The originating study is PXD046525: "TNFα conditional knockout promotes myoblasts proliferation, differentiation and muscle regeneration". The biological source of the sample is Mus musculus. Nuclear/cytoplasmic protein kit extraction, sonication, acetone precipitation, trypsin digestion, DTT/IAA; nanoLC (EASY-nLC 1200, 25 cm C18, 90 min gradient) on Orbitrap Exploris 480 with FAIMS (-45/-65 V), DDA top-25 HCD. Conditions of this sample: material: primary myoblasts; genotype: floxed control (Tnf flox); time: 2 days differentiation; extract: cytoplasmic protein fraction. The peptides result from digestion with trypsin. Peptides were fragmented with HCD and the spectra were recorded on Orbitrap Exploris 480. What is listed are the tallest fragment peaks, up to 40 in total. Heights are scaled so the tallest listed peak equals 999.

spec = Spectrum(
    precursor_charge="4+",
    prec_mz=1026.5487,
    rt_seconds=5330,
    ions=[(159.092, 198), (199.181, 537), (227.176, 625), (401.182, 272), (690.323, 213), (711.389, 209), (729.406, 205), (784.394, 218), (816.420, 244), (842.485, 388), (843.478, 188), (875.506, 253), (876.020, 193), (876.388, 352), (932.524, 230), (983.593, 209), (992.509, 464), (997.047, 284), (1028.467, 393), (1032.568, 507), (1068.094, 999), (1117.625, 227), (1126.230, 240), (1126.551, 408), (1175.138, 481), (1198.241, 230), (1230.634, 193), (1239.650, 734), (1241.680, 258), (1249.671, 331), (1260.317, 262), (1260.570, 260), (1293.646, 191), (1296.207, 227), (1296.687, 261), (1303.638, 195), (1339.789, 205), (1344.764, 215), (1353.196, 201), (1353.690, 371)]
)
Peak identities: 983.593 y9; 1339.789 y12; 875.506 y16^2; 932.524 y17^2; 997.047 y18^2; 1032.568 y19^2; 1068.094 y20^2; 1117.625 y21^2; 1175.138 y22^2; 1239.650 y23^2; 1296.207 y24^2; 1353.196 y25^2; 729.406 b7; 842.485 b8; 1230.634 y23-H2O^2; 711.389 b7-H2O; 199.181 LI-CO internal; 227.176 LI internal; 1353.690 y25^2 13C
Sequence: SFQGPVLIGSAQGGVNIEDVAAENPEAIVKEPIDIVEGIK
Assignment confidence: highly likely, 90%
Also possible: none
Modified residues: none | Elemental formula: C182H296N46O61 | Monoisotopic mass: 4102.1474 Da | Intensity explained: 56% | Observed mass: 4102.166 Da | Order not fixed by the main ion series: S1-L7, G9-V15, P25-I28, V29-E31, P32-K40